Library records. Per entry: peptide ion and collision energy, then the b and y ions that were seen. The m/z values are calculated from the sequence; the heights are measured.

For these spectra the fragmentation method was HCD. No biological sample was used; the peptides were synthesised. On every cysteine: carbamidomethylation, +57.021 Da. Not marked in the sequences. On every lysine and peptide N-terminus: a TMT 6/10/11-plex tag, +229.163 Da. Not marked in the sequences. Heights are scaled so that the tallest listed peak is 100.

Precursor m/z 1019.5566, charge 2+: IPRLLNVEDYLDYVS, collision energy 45
'205.118','4' <y2>
'343.254','49' <b1>
'440.307','1' <b2>
'518.347','4' <b7++>
'582.869','16' <b8++>
'596.408','5' <b3>
'640.382','100' <b9++>
'709.492','2' <b4>
'721.914','7' <b10++>
'778.456','1' <b11++>
'835.969','5' <b12++>
'936.619','6' <b6>
'1164.730','4' <b8>
'1279.757','20' <b9>
'1442.820','1' <b10>

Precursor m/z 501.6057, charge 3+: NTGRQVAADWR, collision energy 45
'175.119','48' <y1>
'329.695','12' <b4++>
'344.213','11' <b1>
'361.198','100' <y2>
'393.725','5' <b5++>
'443.259','5' <b6++>
'445.261','10' <b2>
'476.225','1' <y3>
'478.777','7' <b7++>
'502.282','11' <b3>
'514.296','4' <b8++>
'547.262','3' <y4>
'571.809','12' <b9++>
'618.299','8' <y5>
'658.383','7' <b4>
'717.368','3' <y6>
'845.426','3' <y7>

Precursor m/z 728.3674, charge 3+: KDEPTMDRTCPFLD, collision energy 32
'134.045','3' <y1>
'247.129','10' <y2>
'294.218','6' <b1++>
'351.731','100' <b2++>
'416.252','54' <b3++>
'464.779','4' <b4++>
'491.250','7' <y4>
'515.303','7' <b5++>
'580.823','4' <b6++>
'587.428','2' <b1>
'638.336','18' <b7++>
'651.281','2' <y5>
'702.455','7' <b2>
'716.387','4' <b8++>
'766.911','2' <b9++>
'831.498','3' <b3>
'846.926','6' <b10++>
'908.429','8' <y7>
'968.987','16' <b12++>
'1023.456','2' <y8>
'1154.497','2' <y9>
'1255.545','2' <y10>
'1352.597','12' <y11>
'1481.640','6' <y12>

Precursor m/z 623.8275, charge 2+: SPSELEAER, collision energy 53
'175.119','100' <y1>
'304.162','7' <y2>
'317.202','53' <b1>
'375.199','22' <y3>
'414.255','1' <b2>
'501.287','18' <b3>
'504.241','4' <y4>
'617.325','7' <y5>
'630.330','44' <b4>
'743.414','5' <b5>
'746.368','1' <y6>
'833.400','2' <y7>
'872.456','3' <b6>
'930.453','2' <y8>